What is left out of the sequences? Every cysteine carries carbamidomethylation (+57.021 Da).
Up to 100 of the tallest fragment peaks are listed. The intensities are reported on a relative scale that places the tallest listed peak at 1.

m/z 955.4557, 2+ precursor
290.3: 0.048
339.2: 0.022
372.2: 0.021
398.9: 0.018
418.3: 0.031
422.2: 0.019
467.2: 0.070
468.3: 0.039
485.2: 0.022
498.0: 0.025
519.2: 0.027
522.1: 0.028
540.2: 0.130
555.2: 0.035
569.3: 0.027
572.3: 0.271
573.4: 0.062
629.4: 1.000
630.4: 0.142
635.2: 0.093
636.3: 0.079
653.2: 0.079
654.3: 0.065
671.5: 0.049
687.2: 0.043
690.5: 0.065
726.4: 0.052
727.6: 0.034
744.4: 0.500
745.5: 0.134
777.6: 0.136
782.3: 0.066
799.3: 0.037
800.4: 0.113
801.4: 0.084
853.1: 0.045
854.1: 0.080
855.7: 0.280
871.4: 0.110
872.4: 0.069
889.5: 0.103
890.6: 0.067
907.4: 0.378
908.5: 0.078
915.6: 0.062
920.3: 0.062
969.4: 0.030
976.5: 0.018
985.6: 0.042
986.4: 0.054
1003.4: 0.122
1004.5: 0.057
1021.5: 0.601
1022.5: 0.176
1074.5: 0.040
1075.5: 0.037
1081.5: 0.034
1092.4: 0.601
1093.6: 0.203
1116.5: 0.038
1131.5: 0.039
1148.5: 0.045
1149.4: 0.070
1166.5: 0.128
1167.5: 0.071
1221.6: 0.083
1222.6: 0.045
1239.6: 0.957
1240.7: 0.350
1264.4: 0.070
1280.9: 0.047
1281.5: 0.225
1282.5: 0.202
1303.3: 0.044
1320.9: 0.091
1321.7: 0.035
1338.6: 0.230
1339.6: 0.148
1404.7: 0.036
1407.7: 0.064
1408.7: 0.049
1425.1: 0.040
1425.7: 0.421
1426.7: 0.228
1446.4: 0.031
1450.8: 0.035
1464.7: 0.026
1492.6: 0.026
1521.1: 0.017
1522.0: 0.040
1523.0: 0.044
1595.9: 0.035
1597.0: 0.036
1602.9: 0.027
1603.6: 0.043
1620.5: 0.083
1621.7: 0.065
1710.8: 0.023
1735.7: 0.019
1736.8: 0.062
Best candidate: TVNGISVFANYDGPGQDR (prob. 0.99)
Modified residues: none | Intensity explained: 73% | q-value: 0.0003
Peak identities: 629.4 = y6, 1239.6 = y11, 1021.5 = y9, 1092.4 = y10, 744.4 = y7, 1425.7 = y13, 907.4 = y8, 1240.7 = y11 isotope, 855.7 = y16^2, 572.3 = y5 or b6, 1338.6 = y12 or b13, 1426.7 = y13 isotope, 1281.5 = b12, 1093.6 = y10 isotope, 1282.5 = b12 isotope, 1022.5 = y9 isotope, 630.4 = y6 isotope, 745.5 = y7 isotope, 1166.5 = b11, 1003.4 = y9-18 or b10, 800.4 = b8-18, 871.4 = b9-18, 889.5 = b9, 1221.6 = y11-18, 908.5 = y8 isotope, 1167.5 = b11 isotope, 890.6 = b9 isotope, 726.4 = y7-18, 671.5 = b7, 290.3 = y2, 1148.5 = b11-18, 985.6 = b10-18, 1074.5 = y10-18, 1597.0 = y15 isotope, 1595.9 = y15, 418.3 = y3, 1602.9 = b16-18, 1492.6 = b15, 1464.7 = a15, 485.2 = b5, 372.2 = b4, 1735.7 = b17

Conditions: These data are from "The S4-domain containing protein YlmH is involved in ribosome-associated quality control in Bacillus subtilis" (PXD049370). Taxon: Bacillus subtilis subsp. subtilis str. 168. Conditions of this sample: strain: 168; material: cells; medium: LB; extract: anti-FLAG affinity pull-down, in-gel tryptic digest. Proteins were subjected to digestion with trypsin. MS/MS acquired on Q Exactive Plus. MS2 resolution: low (0.5 m/z tolerance).